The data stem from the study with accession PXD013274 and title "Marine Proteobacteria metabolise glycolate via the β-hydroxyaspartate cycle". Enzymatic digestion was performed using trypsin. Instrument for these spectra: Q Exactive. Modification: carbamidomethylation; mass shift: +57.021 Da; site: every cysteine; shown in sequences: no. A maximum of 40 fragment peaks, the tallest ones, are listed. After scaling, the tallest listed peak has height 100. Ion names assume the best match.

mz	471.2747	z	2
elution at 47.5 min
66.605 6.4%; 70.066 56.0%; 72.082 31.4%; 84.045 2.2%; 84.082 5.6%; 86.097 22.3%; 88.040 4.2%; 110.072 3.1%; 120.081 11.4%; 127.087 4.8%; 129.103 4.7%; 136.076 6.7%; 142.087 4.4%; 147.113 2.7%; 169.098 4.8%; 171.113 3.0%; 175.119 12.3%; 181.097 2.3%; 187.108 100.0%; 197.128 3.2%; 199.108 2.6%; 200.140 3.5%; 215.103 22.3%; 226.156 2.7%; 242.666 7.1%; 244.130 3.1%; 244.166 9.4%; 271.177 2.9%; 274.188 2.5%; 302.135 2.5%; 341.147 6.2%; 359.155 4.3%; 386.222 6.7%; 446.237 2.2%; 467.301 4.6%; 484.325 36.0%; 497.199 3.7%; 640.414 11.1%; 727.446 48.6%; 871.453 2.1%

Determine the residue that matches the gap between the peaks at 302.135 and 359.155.
Gap 57.020: glycine (G), residue mass 57.021.

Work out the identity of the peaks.
175.119 y1, 484.325 y4, 242.666 y4++, 640.414 y6, 727.446 y7, 215.103 b2, 302.135 b3, 359.155 b4, 271.177 y2-NH3, 467.301 y4-NH3, 341.147 b4-H2O, 88.040 a1, 187.108 a2, 197.128 int VP, 244.130 int VSG, 70.066 imm. P, 72.082 imm. V, 86.097 imm. L/I

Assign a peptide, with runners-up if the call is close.
DVSGVPVIR (confident)

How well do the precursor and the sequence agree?
The calculated value is m/z 471.2744, and the resulting error is +0.7 ppm.